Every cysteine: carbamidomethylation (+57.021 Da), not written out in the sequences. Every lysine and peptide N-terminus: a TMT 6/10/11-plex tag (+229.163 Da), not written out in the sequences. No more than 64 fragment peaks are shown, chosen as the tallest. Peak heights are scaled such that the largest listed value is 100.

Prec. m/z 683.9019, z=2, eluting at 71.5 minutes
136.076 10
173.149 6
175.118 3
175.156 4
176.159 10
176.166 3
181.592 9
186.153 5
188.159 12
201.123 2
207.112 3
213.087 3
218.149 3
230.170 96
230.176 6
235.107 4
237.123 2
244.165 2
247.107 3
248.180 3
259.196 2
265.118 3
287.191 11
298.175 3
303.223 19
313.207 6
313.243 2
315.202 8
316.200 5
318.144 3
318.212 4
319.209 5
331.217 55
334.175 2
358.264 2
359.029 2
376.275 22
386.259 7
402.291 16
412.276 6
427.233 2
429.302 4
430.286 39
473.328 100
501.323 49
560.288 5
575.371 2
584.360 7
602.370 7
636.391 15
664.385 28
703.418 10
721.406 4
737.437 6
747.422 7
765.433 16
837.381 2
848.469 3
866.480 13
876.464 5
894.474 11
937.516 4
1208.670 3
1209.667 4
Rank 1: TVAYTEPK (99%)
Elemental formula: C57[13C]8H105N11[15N]2O18
Calculated monoisotopic mass: 1365.7910 Da
Precursor mass error: -1.3 ppm
Share of listed intensity explained: 78%
Cleavages seen: 7 of 7
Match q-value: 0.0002
Observed mass: 1365.789 Da
Stretches of unproven order: none
Ion assignments:
376.28: y1
473.33: y2
602.37: y3
703.42: y4
866.48: y5
937.52: y6
331.22: b1
430.29: b2
501.32: b3
664.39: b4
765.43: b5
894.47: b6
358.26: y1-H2O
584.36: y3-H2O
848.47: y5-H2O
412.28: b2-H2O
747.42: b5-H2O
876.46: b6-H2O
303.22: a1
402.29: a2
636.39: a4
737.44: a5
207.11: internal AY-CO
235.11: internal AY
237.12: internal YT-CO
247.11: internal YT-H2O
265.12: internal YT
334.18: internal VAY
136.08: imm Y
230.17: tag ion

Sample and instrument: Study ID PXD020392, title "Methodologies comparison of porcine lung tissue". Sampled organism(s): Sus scrofa domesticus. Conditions of this sample: material: lung tissue; tmt mix: control and hydrogen sulfide inhalation lung samples; fraction: fraction 4. Cleavage enzyme: trypsin. Acquisition details: instrument Orbitrap Fusion Lumos, fragmentation HCD.